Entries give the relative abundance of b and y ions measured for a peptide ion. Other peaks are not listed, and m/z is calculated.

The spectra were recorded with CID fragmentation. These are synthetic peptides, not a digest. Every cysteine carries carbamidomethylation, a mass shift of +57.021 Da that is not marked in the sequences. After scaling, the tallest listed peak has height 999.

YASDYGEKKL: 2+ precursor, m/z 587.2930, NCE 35
235.108 | 210 (b2)
260.197 | 10 (y2)
322.140 | 80 (b3)
369.213 | 70 (y6(2+))
426.727 | 90 (y7(2+))
437.167 | 90 (b4)
457.698 | 50 (b8(2+))
470.243 | 490 (y8(2+))
505.761 | 60 (y9(2+))
517.334 | 40 (y4)
737.419 | 509 (y6)
786.294 | 70 (b7)
852.446 | 200 (y7)
914.389 | 20 (b8)
939.478 | 999 (y8)
1010.515 | 20 (y9)

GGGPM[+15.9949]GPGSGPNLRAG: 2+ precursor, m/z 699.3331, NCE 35
303.178 | 120 (y3)
414.720 | 10 (y9(2+))
416.262 | 110 (y4)
463.246 | 10 (y10(2+))
473.181 | 100 (b6)
530.305 | 40 (y5)
565.275 | 20 (y12(2+))
570.234 | 50 (b7)
613.801 | 410 (y13(2+))
626.299 | 280 (b14(2+))
627.255 | 170 (b8)
642.312 | 519 (y14(2+))
661.817 | 360 (b15(2+))
670.822 | 90 (y15(2+))
684.379 | 999 (y7)
714.288 | 30 (b9)
771.411 | 120 (y8)
828.432 | 40 (y9)
868.362 | 20 (b11)
925.485 | 340 (y10)
982.506 | 320 (y11)
1095.489 | 70 (b13)
1129.542 | 10 (y12)
1226.595 | 10 (y13)

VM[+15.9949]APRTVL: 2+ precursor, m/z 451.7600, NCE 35
132.102 | 20 (y1)
231.170 | 20 (y2)
247.111 | 380 (b2)
318.148 | 200 (b3)
336.679 | 90 (b6(2+))
386.213 | 699 (b7(2+))
402.226 | 170 (y7(2+))
415.201 | 30 (b4)
488.319 | 10 (y4)
571.302 | 20 (b5)
585.372 | 470 (y5)
656.409 | 999 (y6)
672.350 | 60 (b6)
771.418 | 160 (b7)
803.444 | 50 (y7)

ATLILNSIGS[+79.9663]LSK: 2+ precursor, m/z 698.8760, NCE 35
234.145 | 110 (y2)
286.176 | 150 (b3)
342.670 | 20 (y6(2+))
347.229 | 100 (y3)
386.186 | 20 (y7(2+))
399.260 | 430 (b4)
443.208 | 20 (y8(2+))
512.344 | 400 (b5)
514.227 | 609 (y4)
556.292 | 90 (y10(2+))
571.249 | 460 (y5)
612.834 | 460 (y11(2+))
626.387 | 240 (b6)
663.357 | 100 (y12(2+))
684.333 | 300 (y6)
713.419 | 100 (b7)
771.365 | 480 (y7)
826.503 | 160 (b8)
883.525 | 200 (b9)
885.408 | 969 (y8)
998.492 | 999 (y9)
1050.523 | 10 (b10)
1111.576 | 220 (y10)
1163.607 | 100 (b11)
1224.660 | 60 (y11)
1250.639 | 100 (b12)

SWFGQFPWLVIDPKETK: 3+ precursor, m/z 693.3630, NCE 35
274.119 | 110 (b2)
421.187 | 30 (b3)
602.351 | 60 (y5)
606.267 | 20 (b5)
663.377 | 50 (y11(2+))
736.911 | 130 (y12(2+))
800.940 | 50 (y13(2+))
829.451 | 370 (y14(2+))
830.462 | 110 (y7)
902.985 | 999 (y15(2+))
915.964 | 10 (b15(2+))

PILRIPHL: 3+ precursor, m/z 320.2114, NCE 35
132.102 | 200 (y1)
211.144 | 80 (b2)
240.668 | 50 (b4(2+))
269.161 | 20 (y2)
297.210 | 90 (b5(2+))
345.737 | 90 (b6(2+))
366.214 | 150 (y3)
374.745 | 619 (y6(2+))
414.266 | 999 (b7(2+))
431.287 | 639 (y7(2+))
480.329 | 30 (b4)
593.413 | 40 (b5)

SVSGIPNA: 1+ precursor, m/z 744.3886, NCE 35
301.151 | 999 (y3)
414.235 | 10 (y4)
444.245 | 180 (b5)
471.256 | 20 (y5)
541.298 | 20 (b6)
558.288 | 90 (y6)
655.341 | 50 (b7)

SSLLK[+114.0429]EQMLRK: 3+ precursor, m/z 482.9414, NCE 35
147.113 | 60 (y1)
175.071 | 100 (b2)
274.173 | 10 (y4(2+))
288.155 | 50 (b3)
303.214 | 20 (y2)
322.192 | 20 (b5(2+))
338.202 | 40 (y5(2+))
401.239 | 60 (b4)
402.723 | 60 (y6(2+))
416.298 | 70 (y3)
450.743 | 40 (b7(2+))
516.263 | 10 (b8(2+))
523.792 | 280 (y7(2+))
547.338 | 110 (y4)
580.334 | 739 (y8(2+))
636.876 | 999 (y9(2+))
643.377 | 40 (b5)
650.856 | 20 (b10(2+))
675.397 | 30 (y5)
680.392 | 120 (y10(2+))
772.420 | 20 (b6)

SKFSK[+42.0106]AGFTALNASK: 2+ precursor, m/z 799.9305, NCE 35
234.145 | 10 (y2)
305.182 | 60 (y3)
352.701 | 20 (y7(2+))
363.203 | 120 (b3)
419.225 | 140 (y4)
426.235 | 10 (y8(2+))
448.237 | 20 (b8(2+))
450.235 | 50 (b4)
490.264 | 20 (y10(2+))
498.761 | 60 (b9(2+))
532.309 | 130 (y5)
534.280 | 40 (b10(2+))
575.317 | 30 (y11(2+))
590.822 | 100 (b11(2+))
603.346 | 160 (y6)
618.833 | 80 (y12(2+))
620.340 | 430 (b5)
647.843 | 40 (b12(2+))
683.362 | 90 (b13(2+))
691.377 | 460 (b6)
692.367 | 120 (y13(2+))
704.394 | 320 (y7)
726.878 | 130 (b14(2+))
748.399 | 90 (b7)
756.414 | 100 (y14(2+))
851.462 | 160 (y8)
895.467 | 140 (b8)
908.484 | 999 (y9)
979.521 | 859 (y10)
996.515 | 110 (b9)
1067.552 | 130 (b10)
1149.626 | 230 (y11)
1180.636 | 230 (b11)
1236.658 | 789 (y12)
1294.679 | 90 (b12)
1365.716 | 210 (b13)
1383.727 | 450 (y13)
1452.748 | 120 (b14)